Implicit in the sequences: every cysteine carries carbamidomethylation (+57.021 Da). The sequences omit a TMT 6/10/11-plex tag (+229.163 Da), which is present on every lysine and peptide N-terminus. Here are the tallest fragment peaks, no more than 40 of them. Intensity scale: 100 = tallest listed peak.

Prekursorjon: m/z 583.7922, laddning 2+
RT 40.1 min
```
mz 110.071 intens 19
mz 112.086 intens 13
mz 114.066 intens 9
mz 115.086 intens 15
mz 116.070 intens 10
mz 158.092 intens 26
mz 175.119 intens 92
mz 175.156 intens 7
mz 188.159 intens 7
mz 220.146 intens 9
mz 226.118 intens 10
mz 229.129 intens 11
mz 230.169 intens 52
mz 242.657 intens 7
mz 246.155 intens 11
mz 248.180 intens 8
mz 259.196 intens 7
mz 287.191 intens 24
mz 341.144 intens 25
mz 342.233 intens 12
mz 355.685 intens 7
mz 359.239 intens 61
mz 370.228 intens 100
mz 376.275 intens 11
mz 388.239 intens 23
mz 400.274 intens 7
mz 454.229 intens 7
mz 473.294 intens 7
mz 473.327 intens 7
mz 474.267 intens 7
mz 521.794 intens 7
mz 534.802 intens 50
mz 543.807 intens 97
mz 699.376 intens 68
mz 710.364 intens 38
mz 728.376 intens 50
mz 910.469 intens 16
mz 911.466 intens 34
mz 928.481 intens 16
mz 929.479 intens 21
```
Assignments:
m/z 175.119: y1
m/z 246.155: y2
m/z 359.239: y3
m/z 474.267: y4
m/z 699.376: y6
m/z 287.191: b1
m/z 158.092: y1-NH3
m/z 229.129: y2-NH3
m/z 370.228: b2-H3PO4
m/z 710.364: b5-H3PO4
m/z 259.196: a1
m/z 534.802: prec-H3PO4++
m/z 226.118: int PQ
m/z 341.144: int PQD
m/z 454.229: int PQDL
m/z 112.086: imm. R-NH3
m/z 230.169: tag ion
Possible sequences:
* GT[+79.9663]PQDLAR [near certain]
Molecular formula: C43[13C]4H81N13[15N]O18P | Calculated monoisotopic mass: 1165.5695 Da | Intensity explained: 60% | Bond coverage: 6 of 7 | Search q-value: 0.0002 | From protein: Talin-1 (TLN1, Q9Y490) | Species: Homo sapiens | Precursor neutral mass: 1165.570 Da | Order not fixed by the main ion series: P3-Q4

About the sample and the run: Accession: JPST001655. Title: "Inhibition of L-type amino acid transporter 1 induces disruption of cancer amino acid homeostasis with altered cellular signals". Sample species: Homo sapiens. Sample details: material: biliary tract cancer cells; strain: KKU-100; time: 30 min; extract: Fe(III)-IMAC phosphopeptide enrichment. Proteolytic enzyme: trypsin. Mass spectrometer used: Q Exactive.